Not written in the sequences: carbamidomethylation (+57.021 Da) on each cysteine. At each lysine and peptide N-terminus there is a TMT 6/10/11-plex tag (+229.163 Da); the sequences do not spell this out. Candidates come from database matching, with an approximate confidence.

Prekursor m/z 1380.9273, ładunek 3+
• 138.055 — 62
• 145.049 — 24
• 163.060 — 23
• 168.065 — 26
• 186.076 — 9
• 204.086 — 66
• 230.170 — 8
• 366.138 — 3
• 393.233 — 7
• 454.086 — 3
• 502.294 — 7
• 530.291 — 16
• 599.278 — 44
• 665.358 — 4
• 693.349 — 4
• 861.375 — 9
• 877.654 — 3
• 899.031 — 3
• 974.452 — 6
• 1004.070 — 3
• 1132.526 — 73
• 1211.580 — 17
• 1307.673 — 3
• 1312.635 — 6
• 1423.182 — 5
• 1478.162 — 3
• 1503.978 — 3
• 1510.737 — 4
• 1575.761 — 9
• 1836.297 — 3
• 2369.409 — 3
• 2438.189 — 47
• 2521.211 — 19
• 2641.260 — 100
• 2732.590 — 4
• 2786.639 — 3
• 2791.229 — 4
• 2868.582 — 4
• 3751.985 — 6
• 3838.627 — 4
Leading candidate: YHYN(+1702.58)GTLLDGTLFDSSYSR
Match confidence: 0.90
Modified residues: an N-glycan of composition HexNAc2Hex8 on N4
Formula: C171[13C]4H267N28[15N]O85
Calculated mass: 4139.7566 Da
Intensity explained: 75%
Backbone bonds with an ion: 7 of 18
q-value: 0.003
Organism: Homo sapiens
Residues whose order the peaks leave open: N4-D9, G10-T11, F13-D14, S15-R19
Peak identities: Y1 at 2641.260 | y10 at 1132.526 | HexNAc oxonium at 204.086 | HexNAc fragment oxonium at 138.055 | Y0 at 2438.189 | y5 at 599.278 | HexNAc-2H2O oxonium at 168.065 | b2 at 530.291 | HexNAc-H2O oxonium at 186.076 | y7 at 861.375 | tag ion at 230.170 | a2 at 502.294 | b1 at 393.233 | y8 at 974.452 | b3 at 693.349 | a3 at 665.358 | HexHexNAc oxonium at 366.138

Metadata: The material is from Homo sapiens. The sample: strain: hiPSC-derived retinal pigment epithelium (from IMR-90 fibroblast iPSCs); material: cells. The enzyme used for digestion was trypsin. Acquired on Q Exactive. These are deconvoluted peaks, so an ion of higher charge, the precursor included, can appear at its 1+ m/z.